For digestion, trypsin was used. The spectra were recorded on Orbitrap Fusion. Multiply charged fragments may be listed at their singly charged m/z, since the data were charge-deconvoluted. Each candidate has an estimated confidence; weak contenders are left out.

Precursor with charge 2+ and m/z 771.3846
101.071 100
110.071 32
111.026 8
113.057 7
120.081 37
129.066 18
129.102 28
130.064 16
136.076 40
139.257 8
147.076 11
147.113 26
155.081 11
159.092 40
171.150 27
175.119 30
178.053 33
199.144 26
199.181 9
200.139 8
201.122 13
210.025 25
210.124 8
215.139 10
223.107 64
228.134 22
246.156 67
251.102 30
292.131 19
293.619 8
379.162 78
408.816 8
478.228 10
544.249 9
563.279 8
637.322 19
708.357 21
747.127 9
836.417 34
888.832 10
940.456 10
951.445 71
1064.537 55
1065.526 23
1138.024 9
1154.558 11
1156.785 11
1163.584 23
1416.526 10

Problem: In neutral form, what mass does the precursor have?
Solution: 1540.755 Da, where the mass equals 2 times (m/z − 1.00728).

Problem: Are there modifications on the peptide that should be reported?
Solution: No.

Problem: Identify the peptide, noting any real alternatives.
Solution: SYQVIDQAYLDAR
Certainty: almost certain
Other possibilities: nothing close

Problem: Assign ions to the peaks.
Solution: 101.071 = imm. Q | 379.162 = b3 | 951.445 = y8 | 246.156 = y2 | 223.107 = a2 | 1064.537 = y9 | 136.076 = imm. Y | 836.417 = y7 | 175.119 = y1 | 251.102 = b2 | 1163.584 = y10 | 228.134 = internal QV | 708.357 = y6 | 637.322 = y5 | 478.228 = b4 | 200.139 = internal QV-CO

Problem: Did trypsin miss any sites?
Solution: None.

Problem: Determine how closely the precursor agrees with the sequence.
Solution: theoretical_mz=771.3834; error=+1.6 ppm.

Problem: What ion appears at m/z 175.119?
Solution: m/z 175.119 corresponds to y1, i.e. the last residue (R), charge 1+.

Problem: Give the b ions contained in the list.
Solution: b2, b3 and b4.